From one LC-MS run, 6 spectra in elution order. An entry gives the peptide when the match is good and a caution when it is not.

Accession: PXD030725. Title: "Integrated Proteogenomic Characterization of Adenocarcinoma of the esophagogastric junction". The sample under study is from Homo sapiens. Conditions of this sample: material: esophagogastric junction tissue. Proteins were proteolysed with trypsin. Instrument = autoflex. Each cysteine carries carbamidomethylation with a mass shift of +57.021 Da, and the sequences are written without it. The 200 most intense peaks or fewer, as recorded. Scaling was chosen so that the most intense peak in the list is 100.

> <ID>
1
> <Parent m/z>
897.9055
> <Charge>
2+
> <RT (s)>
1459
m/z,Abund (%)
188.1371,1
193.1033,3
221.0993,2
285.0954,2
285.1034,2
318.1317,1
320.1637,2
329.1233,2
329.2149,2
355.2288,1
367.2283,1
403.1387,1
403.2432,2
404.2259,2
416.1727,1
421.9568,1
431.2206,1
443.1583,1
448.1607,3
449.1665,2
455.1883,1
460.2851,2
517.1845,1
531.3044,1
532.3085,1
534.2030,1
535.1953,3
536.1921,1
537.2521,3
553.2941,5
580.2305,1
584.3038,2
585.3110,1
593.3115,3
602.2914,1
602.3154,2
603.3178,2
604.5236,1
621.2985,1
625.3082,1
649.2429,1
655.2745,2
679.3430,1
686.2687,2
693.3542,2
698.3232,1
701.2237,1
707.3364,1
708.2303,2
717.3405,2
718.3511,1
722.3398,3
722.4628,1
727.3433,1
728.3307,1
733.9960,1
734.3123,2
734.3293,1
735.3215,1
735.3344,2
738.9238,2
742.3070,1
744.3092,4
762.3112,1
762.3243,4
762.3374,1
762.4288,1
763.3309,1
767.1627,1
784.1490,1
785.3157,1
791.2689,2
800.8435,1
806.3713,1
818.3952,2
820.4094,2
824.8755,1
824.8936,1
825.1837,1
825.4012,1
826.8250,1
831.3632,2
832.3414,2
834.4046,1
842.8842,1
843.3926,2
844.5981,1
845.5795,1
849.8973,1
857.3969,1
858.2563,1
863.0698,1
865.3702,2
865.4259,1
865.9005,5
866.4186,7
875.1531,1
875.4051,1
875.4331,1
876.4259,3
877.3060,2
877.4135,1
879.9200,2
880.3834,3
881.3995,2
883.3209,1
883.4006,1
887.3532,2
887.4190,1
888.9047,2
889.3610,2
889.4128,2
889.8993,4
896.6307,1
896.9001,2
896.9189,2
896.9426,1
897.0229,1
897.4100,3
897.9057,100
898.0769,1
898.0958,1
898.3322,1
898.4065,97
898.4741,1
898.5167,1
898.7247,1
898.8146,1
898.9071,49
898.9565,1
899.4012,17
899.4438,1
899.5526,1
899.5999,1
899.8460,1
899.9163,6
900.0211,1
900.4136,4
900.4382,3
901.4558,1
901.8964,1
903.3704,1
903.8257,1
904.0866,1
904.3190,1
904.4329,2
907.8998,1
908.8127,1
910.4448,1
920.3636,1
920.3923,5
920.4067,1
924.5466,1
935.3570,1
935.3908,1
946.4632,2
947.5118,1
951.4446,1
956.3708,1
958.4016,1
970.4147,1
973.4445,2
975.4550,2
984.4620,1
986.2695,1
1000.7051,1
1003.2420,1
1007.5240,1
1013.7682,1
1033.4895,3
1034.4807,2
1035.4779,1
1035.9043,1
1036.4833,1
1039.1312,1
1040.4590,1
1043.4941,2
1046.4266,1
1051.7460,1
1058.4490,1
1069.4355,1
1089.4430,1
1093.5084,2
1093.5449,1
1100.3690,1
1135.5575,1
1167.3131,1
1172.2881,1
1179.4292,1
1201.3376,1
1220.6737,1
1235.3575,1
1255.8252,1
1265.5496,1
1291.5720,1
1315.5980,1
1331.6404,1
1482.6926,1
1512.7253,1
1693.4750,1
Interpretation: M[+15.9949]HYSNISASADQALDR (0.95); else MH[+15.9949]YSNISASADQALDR (0.05)
Same sequence; the site is what is uncertain.
Precursor error: -2.1 ppm
Bonds covered: 9 of 15
Species: Homo sapiens
Neutral mass: 1793.796 Da
Order not fixed by the main ion series: M1-H2, S9-A10, Q12-R16
Fragment ions (top candidate):
  285.1034 b2+
  448.1607 b3+
  517.1845 b4-H2O+
  535.1953 b4+
  584.3038 y5-H2O+
  585.3110 y5-H2O+ 13C
  602.3154 y5+
  649.2429 b5+
  698.3232 b6-CH4SO+
  717.3405 y6+
  734.3293 a6+
  744.3092 b6-H2O+
  762.3243 b6+
  763.3309 b6+ 13C
  832.3414 b7-NH3+
  857.3969 y8-H2O+
  875.4331 y8+
  888.9047 precursor-H2O++
  889.4128 precursor-H2O++ 13C
  897.9057 precursor++
  903.3704 b8-NH3+
  920.3923 b8+
  946.4632 y9+
  1033.4895 y10+

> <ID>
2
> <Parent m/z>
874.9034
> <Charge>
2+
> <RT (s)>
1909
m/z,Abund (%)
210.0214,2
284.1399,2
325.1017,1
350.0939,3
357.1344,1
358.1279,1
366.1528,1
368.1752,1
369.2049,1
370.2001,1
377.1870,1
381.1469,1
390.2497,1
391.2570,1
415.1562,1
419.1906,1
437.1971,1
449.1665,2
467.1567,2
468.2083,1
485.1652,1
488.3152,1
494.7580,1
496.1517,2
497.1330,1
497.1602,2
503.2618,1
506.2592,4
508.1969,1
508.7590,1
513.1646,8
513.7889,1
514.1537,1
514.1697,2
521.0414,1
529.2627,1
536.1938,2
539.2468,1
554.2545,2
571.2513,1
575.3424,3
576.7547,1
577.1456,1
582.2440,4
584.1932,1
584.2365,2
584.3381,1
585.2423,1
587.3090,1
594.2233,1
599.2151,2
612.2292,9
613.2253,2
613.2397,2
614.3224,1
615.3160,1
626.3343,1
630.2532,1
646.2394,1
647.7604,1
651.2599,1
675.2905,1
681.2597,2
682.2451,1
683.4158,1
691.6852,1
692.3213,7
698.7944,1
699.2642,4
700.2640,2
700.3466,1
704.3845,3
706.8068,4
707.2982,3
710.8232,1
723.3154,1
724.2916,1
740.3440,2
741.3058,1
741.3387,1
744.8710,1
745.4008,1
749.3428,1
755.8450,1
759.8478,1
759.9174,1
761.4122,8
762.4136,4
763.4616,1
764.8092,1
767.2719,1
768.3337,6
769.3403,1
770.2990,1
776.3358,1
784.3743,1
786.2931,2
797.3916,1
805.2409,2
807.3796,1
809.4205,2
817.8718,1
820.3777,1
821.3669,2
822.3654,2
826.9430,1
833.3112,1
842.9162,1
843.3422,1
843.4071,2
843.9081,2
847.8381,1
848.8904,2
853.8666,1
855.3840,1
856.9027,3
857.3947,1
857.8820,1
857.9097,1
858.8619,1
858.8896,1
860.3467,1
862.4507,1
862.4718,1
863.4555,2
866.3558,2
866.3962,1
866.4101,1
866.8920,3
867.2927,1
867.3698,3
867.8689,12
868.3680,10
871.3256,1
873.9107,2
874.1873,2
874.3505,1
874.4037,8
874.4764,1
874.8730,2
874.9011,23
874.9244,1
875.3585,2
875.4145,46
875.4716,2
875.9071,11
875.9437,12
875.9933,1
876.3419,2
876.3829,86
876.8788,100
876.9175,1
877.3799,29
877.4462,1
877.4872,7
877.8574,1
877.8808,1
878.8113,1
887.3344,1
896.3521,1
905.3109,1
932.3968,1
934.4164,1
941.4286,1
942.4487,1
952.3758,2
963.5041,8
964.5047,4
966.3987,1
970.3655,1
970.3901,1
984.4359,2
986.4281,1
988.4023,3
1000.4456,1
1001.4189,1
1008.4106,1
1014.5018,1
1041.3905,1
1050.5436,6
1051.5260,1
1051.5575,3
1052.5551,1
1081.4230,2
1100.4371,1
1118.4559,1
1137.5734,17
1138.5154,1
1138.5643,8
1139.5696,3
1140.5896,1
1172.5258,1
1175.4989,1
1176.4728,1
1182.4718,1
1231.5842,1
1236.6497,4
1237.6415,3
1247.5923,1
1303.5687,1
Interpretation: M[+15.9949]DSYVSSTTGESVITR (0.99)
Precursor error: -0.7 ppm
Bonds covered: 10 of 15
Species: Homo sapiens
Neutral mass: 1747.792 Da
Order not fixed by the main ion series: M1-S3, V13-R16
Fragment ions:
  350.0939 b3+
  449.1665 b4-CH4SO+
  485.1652 a4+
  488.3152 y4+
  513.1646 b4+
  514.1697 b4+ 13C
  575.3424 y5+
  584.2365 a5+
  585.2423 a5+ 13C
  594.2233 b5-H2O+
  612.2292 b5+
  681.2597 b6-H2O+
  699.2642 b6+
  700.2640 b6+ 13C
  700.3466 y13++
  704.3845 y6+
  761.4122 y7+
  762.4136 y7+ 13C
  786.2931 b7+
  862.4718 y8+
  866.3962 precursor-NH3++
  874.9011 precursor++
  887.3344 b8+
  963.5041 y9+
  964.5047 y9+ 13C
  970.3655 b9-H2O+
  988.4023 b9+
  1050.5436 y10+
  1137.5734 y11+
  1236.6497 y12+

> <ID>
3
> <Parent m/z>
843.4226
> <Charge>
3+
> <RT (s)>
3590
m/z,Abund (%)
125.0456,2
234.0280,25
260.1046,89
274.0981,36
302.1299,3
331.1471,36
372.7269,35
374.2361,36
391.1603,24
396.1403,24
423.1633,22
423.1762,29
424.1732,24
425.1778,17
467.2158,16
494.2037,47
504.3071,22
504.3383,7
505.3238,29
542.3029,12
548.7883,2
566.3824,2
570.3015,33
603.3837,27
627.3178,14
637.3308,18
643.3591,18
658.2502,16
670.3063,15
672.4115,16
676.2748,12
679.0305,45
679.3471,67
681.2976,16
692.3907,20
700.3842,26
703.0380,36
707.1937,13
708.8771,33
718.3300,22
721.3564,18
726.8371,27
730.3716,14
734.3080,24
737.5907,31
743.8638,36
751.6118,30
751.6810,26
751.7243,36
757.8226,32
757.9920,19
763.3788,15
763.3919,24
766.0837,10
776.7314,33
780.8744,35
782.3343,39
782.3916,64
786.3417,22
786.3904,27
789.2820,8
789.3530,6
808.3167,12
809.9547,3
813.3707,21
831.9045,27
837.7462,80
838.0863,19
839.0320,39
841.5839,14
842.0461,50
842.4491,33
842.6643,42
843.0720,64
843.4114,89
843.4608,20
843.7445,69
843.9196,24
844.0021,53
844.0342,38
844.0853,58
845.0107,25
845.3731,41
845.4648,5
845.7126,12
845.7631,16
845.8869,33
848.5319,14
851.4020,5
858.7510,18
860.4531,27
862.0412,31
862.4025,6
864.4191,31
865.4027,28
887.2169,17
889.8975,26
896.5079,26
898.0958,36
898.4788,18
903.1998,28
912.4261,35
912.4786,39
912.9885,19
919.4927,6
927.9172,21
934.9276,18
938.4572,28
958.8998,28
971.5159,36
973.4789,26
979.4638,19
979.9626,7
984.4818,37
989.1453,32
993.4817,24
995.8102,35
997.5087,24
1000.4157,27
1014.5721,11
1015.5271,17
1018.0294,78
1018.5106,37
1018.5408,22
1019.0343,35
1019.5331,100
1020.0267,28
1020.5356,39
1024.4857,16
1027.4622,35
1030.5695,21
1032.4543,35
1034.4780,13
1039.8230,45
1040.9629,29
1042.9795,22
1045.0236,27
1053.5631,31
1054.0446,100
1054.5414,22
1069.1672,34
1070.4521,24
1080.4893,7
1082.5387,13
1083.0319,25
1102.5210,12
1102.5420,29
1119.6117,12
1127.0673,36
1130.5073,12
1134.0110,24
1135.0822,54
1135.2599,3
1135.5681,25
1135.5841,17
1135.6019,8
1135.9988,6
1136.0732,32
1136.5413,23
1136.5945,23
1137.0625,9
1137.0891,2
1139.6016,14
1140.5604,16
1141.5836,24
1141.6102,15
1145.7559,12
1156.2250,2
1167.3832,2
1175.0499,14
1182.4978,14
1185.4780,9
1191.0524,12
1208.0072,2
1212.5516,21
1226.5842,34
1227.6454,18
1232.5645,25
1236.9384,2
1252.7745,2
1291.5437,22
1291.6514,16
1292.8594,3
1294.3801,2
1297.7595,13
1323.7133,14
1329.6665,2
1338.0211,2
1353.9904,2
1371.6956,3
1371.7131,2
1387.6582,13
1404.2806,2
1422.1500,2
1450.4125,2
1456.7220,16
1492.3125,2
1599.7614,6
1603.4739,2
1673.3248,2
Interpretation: MQYAPNTQ[+0.9840]VEILPQGHESPIFK (0.20); else MQYAPN[+0.9840]TQVEILPQGHESPIFK (0.05)
Same sequence; the site is what is uncertain.
Neutral mass: 2527.246 Da
Fragment ions (top candidate):
  260.1046 b2+
  423.1633 b3+
  494.2037 b4+
  570.3015 y10++
  837.7462 precursor-NH3+++
  838.0863 precursor-NH3+++ 13C
  912.4786 y16++
  912.9885 y16++ 13C
  1018.0294 y18++
  1034.4780 b9+
  1045.0236 y19-NH3++
  1053.5631 y19++
  1135.0822 y20++
  1135.5841 y20++ 13C
  1139.6016 y10+

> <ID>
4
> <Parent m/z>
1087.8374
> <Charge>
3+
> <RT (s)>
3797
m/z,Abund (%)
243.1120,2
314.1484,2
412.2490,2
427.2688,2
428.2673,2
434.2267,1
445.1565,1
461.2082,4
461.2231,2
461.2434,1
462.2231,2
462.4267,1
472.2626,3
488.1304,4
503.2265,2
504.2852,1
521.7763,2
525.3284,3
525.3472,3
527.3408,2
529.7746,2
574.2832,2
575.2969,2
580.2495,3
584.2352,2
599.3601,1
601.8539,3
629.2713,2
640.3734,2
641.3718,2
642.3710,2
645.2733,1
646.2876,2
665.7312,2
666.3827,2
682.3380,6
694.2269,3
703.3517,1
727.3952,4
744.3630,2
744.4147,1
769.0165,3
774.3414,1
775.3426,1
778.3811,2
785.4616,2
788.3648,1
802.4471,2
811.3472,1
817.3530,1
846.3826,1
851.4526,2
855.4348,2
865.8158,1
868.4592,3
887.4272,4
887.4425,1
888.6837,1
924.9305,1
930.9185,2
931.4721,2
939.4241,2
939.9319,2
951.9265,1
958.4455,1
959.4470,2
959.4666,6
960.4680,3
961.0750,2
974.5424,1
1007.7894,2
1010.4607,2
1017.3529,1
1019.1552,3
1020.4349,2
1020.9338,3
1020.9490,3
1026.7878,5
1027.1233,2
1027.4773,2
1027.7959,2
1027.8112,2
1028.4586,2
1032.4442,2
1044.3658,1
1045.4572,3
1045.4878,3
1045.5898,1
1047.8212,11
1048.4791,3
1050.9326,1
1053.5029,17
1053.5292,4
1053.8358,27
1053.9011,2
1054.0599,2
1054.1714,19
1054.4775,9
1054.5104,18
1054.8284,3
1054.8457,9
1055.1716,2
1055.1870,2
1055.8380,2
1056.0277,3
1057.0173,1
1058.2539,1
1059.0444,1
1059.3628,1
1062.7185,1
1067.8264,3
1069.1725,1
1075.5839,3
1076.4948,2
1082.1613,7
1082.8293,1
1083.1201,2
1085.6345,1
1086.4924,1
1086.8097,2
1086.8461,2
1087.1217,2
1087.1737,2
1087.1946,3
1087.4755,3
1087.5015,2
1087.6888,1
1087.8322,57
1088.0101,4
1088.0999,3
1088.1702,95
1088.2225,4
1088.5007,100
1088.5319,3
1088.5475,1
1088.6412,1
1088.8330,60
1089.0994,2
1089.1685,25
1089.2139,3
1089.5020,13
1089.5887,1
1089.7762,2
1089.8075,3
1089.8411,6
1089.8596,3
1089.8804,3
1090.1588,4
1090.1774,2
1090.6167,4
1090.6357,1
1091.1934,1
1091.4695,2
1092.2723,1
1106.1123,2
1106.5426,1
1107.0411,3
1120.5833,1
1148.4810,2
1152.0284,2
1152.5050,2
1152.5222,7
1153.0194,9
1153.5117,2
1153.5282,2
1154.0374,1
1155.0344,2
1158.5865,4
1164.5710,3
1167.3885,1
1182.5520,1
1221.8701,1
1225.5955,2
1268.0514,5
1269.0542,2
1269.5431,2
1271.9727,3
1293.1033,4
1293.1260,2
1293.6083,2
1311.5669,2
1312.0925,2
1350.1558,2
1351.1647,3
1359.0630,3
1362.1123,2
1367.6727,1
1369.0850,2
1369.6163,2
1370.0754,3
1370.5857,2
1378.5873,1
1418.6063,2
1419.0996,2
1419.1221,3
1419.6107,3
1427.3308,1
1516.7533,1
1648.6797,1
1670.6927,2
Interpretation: ALGALVDSCAPGLCPDWDSW[+31.9898]DASKPVTNAR (0.30); else ALGALVDSCAPGLCPDW[+31.9898]DSWDASKPVTNAR (0.10)
Same sequence; the site is what is uncertain.
Neutral mass: 3260.490 Da
Fragment ions (top candidate):
  461.2434 y4+
  472.2626 y9++
  525.3472 b6+
  529.7746 y10++
  640.3734 b7+
  682.3380 y12++
  727.3952 b8+
  785.4616 y7+
  887.4272 b9+
  958.4455 b10+
  1082.1613 precursor-NH3+++
  1087.8322 precursor+++
  1088.1702 precursor+++ 13C
  1088.5007 precursor+++ 13C2
  1152.5222 y20++
  1153.0194 y20++ 13C
  1153.5117 y20++ 13C2
  1153.5282 y20++ 13C2
  1154.0374 y20++ 13C3
  1268.0514 y22++
  1311.5669 y23++
  1369.0850 y24++
  1418.6063 y25++
  1419.0996 y25++ 13C
  1419.6107 y25++ 13C2

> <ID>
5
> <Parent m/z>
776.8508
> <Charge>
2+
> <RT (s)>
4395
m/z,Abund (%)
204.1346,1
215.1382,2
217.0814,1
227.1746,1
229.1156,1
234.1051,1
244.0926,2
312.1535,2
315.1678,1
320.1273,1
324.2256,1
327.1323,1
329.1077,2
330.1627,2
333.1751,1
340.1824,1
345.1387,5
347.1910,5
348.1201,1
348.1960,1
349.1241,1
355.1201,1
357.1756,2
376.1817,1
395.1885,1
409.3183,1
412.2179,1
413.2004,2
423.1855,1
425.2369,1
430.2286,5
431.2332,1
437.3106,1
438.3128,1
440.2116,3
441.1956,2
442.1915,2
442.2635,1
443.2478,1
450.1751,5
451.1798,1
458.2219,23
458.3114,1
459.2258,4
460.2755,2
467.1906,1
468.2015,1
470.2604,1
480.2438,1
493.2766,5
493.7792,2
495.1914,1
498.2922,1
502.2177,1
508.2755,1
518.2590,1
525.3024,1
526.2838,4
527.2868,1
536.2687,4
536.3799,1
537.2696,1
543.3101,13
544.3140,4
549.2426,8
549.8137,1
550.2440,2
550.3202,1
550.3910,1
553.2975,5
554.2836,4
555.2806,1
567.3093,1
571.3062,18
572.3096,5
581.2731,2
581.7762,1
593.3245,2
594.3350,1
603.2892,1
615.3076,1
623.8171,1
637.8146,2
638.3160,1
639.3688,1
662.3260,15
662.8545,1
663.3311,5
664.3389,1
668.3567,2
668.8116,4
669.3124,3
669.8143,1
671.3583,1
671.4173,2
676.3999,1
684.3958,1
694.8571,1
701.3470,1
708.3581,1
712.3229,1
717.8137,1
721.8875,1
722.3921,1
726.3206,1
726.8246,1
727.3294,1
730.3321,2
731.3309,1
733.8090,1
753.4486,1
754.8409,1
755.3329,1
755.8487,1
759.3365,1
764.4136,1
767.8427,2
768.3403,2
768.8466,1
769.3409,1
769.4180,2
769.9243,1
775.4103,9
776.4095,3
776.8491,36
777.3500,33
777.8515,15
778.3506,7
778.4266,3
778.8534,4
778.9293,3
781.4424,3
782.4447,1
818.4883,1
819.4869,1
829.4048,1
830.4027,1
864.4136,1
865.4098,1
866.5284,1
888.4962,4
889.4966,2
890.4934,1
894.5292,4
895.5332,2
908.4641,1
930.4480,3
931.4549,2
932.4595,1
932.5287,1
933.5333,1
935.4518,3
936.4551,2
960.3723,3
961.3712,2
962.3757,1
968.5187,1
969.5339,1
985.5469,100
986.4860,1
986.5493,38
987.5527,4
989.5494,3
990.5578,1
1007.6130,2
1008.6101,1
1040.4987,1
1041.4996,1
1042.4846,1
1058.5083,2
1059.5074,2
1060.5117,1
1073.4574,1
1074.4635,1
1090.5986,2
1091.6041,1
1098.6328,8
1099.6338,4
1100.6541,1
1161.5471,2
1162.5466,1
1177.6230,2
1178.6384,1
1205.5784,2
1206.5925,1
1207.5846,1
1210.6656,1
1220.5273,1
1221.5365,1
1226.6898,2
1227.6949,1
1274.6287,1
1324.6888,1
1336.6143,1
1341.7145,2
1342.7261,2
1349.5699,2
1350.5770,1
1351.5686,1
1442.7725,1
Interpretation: TDMFQTVDLFEGK with a sodium ion in place of a proton (+21.982 Da) (unlocalised) (0.40)
Neutral mass: 1551.687 Da
Fragment ions:
  204.1346 y2+
  217.0814 b2+
  315.1678 y3-H2O+
  320.1273 a3+
  333.1751 y3+
  348.1201 b3+
  349.1241 b3+ 13C
  480.2438 y4+
  495.1914 b4+
  593.3245 y5+
  603.2892 y10++
  668.8116 y11++
  669.3124 y11++ 13C
  669.8143 y11++ 13C2
  712.3229 y6-H2O+
  717.8137 y12-NH3++
  726.3206 y12++
  726.8246 y12++ 13C
  727.3294 y12++ 13C2
  730.3321 y6+
  731.3309 y6+ 13C
  767.8427 precursor-H2O++
  768.3403 precursor-NH3++
  768.8466 precursor-NH3++ 13C
  776.8491 precursor++
  777.3500 precursor++ 13C
  777.8515 precursor++ 13C2
  778.3506 precursor++ 13C3
  829.4048 y7+
  830.4027 y7+ 13C
  930.4480 y8+
  931.4549 y8+ 13C
  932.4595 y8+ 13C2
  960.3723 b8+
  961.3712 b8+ 13C
  962.3757 b8+ 13C2
  1040.4987 y9-H2O+
  1041.4996 y9-H2O+ 13C
  1058.5083 y9+
  1059.5074 y9+ 13C
  1060.5117 y9+ 13C2
  1073.4574 b9+
  1074.4635 b9+ 13C
  1205.5784 y10+
  1220.5273 b10+
  1221.5365 b10+ 13C
  1336.6143 y11+
  1349.5699 b11+
  1350.5770 b11+ 13C
  1351.5686 b11+ 13C2

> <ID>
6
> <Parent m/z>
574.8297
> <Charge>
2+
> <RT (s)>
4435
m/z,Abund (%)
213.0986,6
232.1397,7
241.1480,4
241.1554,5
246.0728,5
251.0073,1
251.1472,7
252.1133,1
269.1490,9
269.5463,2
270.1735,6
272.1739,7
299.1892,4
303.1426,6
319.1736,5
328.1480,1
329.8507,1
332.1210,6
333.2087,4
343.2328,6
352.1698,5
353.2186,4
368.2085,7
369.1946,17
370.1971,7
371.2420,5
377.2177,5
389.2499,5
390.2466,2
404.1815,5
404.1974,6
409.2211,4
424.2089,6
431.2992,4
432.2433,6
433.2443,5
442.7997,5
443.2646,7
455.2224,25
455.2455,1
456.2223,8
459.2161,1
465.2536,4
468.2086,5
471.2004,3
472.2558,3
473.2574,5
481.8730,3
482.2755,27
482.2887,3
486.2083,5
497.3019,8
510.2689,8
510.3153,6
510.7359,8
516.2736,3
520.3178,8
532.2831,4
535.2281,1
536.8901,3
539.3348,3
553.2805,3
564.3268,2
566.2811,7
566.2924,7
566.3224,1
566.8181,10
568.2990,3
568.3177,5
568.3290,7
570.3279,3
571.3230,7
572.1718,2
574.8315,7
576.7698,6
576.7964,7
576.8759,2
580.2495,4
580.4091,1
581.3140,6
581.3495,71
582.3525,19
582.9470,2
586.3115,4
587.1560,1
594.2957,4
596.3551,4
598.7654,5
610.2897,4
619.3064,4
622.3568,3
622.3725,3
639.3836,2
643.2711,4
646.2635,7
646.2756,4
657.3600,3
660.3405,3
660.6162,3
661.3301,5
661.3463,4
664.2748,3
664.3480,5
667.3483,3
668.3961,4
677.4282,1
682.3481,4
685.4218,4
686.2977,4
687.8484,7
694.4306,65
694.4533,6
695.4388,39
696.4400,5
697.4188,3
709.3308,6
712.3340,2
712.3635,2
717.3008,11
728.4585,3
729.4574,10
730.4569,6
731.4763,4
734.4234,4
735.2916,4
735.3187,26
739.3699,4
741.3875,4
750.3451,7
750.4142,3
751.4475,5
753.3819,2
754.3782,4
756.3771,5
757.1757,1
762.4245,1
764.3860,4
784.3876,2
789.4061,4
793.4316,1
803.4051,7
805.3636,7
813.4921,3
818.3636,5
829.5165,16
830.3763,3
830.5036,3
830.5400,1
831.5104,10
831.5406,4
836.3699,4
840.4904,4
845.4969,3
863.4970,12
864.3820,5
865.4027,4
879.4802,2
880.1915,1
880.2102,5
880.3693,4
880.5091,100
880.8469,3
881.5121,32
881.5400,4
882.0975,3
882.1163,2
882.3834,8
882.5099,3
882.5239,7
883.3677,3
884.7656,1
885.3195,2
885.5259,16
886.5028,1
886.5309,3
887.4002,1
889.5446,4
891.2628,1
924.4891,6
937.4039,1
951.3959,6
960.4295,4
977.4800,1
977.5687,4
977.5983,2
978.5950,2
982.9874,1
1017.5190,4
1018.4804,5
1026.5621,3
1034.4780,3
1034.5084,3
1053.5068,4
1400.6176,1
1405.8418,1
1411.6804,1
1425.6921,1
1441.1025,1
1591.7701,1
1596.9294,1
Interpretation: [+26.0157]-ELWLVIHGR (0.90)
Precursor error: -4.7 ppm
Bonds covered: 7 of 8
Species: Homo sapiens
Neutral mass: 1147.645 Da
Order not fixed by the main ion series: G8-R9
Fragment ions:
  232.1397 y2+
  241.1554 a2+
  251.1472 int(IH)
  269.1490 b2+
  352.1698 y3-NH3+
  369.1946 y3+
  370.1971 y3+ 13C
  432.2433 y7-NH3++
  455.2224 b3+
  456.2223 b3+ 13C
  465.2536 y4-NH3+
  482.2755 y4+
  497.3019 y8++
  564.3268 y5-NH3+
  566.3224 precursor-NH3++
  568.3177 b4+
  574.8315 precursor++
  581.3495 y5+
  582.3525 y5+ 13C
  694.4306 y6+
  695.4388 y6+ 13C
  696.4400 y6+ 13C2
  863.4970 y7-NH3+
  880.5091 y7+
  881.5121 y7+ 13C